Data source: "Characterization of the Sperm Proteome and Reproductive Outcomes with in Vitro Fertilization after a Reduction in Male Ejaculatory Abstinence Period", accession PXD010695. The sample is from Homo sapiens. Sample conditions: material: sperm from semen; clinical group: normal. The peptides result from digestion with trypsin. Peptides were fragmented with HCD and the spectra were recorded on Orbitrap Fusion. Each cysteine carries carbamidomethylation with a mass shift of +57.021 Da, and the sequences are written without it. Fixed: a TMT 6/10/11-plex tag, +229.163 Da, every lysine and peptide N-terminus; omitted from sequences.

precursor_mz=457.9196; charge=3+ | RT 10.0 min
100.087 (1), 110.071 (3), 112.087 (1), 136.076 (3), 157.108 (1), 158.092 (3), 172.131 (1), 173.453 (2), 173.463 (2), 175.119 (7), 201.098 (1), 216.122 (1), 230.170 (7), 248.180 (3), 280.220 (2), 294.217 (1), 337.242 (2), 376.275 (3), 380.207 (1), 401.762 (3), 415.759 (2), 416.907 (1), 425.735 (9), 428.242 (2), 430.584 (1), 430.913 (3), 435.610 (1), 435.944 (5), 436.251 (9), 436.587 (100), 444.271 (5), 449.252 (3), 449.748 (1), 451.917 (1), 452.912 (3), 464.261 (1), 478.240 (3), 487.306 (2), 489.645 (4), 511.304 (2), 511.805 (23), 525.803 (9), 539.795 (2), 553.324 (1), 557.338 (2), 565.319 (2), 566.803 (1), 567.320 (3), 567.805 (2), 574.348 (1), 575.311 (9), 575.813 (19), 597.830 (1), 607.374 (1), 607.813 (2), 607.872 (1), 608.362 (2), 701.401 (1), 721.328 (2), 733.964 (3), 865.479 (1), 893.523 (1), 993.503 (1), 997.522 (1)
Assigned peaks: y1 = 175.119, b1^2 = 294.217, b3^2 = 415.759, b4^2 = 444.271, b5^2 = 525.803, y1-18 = 157.108, y1-17 = 158.092, y4-64 = 478.240, y6-64 = 721.328, p-64^3 = 436.587, p-18^3 = 451.917, imm. R-17 = 112.087, imm. Y = 136.076, intact tag = 230.170
First choice: KNEGYM(ox)R
Match confidence: strong
Explained intensity: 48%
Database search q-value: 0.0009
Measured neutral mass: 1370.737 Da
Residues whose order the peaks leave open: N2-E3